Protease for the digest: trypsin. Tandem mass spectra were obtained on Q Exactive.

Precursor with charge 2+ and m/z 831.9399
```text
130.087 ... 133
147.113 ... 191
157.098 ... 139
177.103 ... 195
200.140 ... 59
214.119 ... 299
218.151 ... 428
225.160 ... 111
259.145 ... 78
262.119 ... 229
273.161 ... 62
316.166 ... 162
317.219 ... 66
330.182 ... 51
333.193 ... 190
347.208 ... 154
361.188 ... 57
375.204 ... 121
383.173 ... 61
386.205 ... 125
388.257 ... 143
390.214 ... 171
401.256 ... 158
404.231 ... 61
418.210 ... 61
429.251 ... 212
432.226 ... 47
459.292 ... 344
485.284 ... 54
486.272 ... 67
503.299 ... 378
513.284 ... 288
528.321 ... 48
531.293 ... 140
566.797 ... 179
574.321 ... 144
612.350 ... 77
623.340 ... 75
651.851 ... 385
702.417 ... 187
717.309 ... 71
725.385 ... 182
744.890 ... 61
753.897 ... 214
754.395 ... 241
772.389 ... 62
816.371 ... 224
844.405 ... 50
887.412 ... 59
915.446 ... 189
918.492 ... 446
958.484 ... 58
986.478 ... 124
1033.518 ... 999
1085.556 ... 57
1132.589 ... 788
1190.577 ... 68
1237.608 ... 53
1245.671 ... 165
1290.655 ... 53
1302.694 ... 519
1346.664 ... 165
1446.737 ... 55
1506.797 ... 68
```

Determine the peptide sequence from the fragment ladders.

A precursor at m/z 831.9399 with charge 2+ means a neutral mass of 1661.865 Da.

y ladder as read from the C-terminus, with water plus a proton (19.018) as the base:
y1 147.113: +128.095 = K
y2 218.151: +71.038 = A
y3 317.219: +99.068 = V
y4 388.257: +71.038 = A
y5 459.292: +71.035 = A
y6 574.321: +115.029 = D
y7 702.417: +128.096 = K
y9 918.492: +216.075 = a gap that may be D + T, or E + S (this step gives no order)
y10 1033.518: +115.026 = D
y11 1132.589: +99.071 = V
y12 1245.671: +113.082 = L/I
y13 1302.694: +57.023 = G
y15 1506.797: +204.103 = a gap that may be F + G (this step gives no order)
Delta mass, final y ion to intact peptide (MH+): 156.08 = a gap that may be G + V (this step gives no order)

b series, reading in from the N-terminus, initial value a proton (1.007):
b? 157.098: +156.091 = a gap that may be R, or G + V (this step gives no order)
b? 214.119: +57.021 = G
b? 361.188: +147.069 = F
b? 418.210: +57.022 = G
b? 531.293: +113.083 = L/I
b? 1346.664: +815.371 = a gap of unknown composition
Gap from the last b ion to MH+ - H2O: 298.20 = a gap of unknown composition

The steps fix <156.091>GFGLVD<216.075>KDAAVAK, where a mass stands for residues that they leave open. Read L as L or I.

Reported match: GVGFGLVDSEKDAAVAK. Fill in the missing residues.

156.091 = GV (calculated 156.090)
216.075 = SE (calculated 216.075)
Peptide mass: 1661.862 Da (calculated).

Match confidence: 99%
Fragment annotation:
y1	147.113
y2	218.151
y3	317.219
y4	388.257
y5	459.292
y6	574.321
y7	702.417
y9	918.492
y10	1033.518
y11	1132.589
y11++	566.797
y12	1245.671
y12++	623.340
y13	1302.694
y13++	651.851
y14++	725.385
y15	1506.797
y15++	753.897
b2	157.098
b3	214.119
b4	361.188
b5	418.210
b6	531.293
b14	1346.664
y1-NH3	130.087
y2-H2O	200.140
y15-H2O++	744.890
b6-H2O	513.284
b7-H2O	612.350
a4	333.193
a5	390.214
a6	503.299
int(GFG)	262.119
int(GFGL)	375.204
int(KDAA)	386.205
y15++ 13C	754.395